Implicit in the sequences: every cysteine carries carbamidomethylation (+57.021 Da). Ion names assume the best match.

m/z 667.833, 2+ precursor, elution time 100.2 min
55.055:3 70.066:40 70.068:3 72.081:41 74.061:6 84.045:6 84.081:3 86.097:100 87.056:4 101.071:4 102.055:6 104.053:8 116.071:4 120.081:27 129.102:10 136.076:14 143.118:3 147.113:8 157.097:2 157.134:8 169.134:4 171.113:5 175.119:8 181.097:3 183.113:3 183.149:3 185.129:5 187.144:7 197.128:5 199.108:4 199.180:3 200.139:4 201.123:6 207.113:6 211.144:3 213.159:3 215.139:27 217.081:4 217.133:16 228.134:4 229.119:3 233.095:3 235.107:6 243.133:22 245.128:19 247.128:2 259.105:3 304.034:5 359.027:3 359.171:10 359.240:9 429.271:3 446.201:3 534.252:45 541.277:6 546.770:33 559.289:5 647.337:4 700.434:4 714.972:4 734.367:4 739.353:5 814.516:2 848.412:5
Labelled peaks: 175.119 -> y1 +R, 534.252 -> y4 +PMM, 647.337 -> y5 +I, 734.367 -> y6 +S, 848.412 -> y7 +N, 546.770 -> y9 2+ +PF, 243.133 -> b2 +LE, 359.171 -> y6-NH3 2+, 215.139 -> a2, 183.113 -> int SI-H2O, 183.149 -> int IP-CO, 201.123 -> int SI, 211.144 -> int IP, 217.133 -> int PF-CO, 245.128 -> int PF, 446.201 -> int PFNS, 559.289 -> int PFNSI, 70.066 -> imm(P), 84.045 -> imm(E-H2O), 86.097 -> imm(L/I), 87.056 -> imm(N), 102.055 -> imm(E), 104.053 -> imm(M), 120.081 -> imm(F)
First choice: LEPFNSIPMMR
Assignment confidence: 99%
Chemical formula: C59H95N15O16S2 | Theoretical neutral mass: 1333.6523 Da | Intensity explained: 65% | Bond coverage: 6 of 10 | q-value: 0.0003 | Source protein: Argonaute (CNAG_04609, J9VW13) | Observed mass: 1333.651 Da | Residues the ladder does not order: L1-E2, P3-F4, P8-M10

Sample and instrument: Biological source: Cryptococcus neoformans VNI. Sample details: strain: clinical isolate 2807 (VNI); material: cytoplasmic protein extract of yeast cells; medium: minimal medium. Digestion enzyme: trypsin. MS used: Q Exactive HF.